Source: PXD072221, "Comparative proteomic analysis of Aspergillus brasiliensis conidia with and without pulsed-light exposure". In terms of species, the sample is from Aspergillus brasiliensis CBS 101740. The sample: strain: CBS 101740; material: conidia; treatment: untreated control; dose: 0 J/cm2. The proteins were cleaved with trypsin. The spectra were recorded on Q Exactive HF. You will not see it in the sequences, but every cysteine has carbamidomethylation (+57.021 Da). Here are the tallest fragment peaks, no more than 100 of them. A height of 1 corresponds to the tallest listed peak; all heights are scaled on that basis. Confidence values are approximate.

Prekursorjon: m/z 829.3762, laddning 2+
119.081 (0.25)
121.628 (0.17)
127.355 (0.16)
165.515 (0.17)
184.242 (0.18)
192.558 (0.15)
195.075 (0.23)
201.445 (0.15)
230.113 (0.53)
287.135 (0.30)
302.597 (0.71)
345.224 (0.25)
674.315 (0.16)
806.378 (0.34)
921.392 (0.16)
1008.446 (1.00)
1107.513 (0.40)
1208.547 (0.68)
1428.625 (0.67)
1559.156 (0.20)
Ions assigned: 345.22 is y3, 806.38 is y7, 921.39 is y8, 1008.45 is y9, 1107.51 is y10, 1208.55 is y11, 1428.63 is y13, 230.11 is b2, 287.14 is b3
Proposed peptides:
1. TQGYTVSDCTAEGLR 0.99
Modifications: only the fixed ones
Monoisotopic mass: 1656.7413 Da
Share of listed intensity explained: 63%
Cleavages seen: 8 of 14
From protein: Terpene cyclase/mutase family member (ASPBRDRAFT_45616, A0A1L9UCG6)
Protein positions: 458-472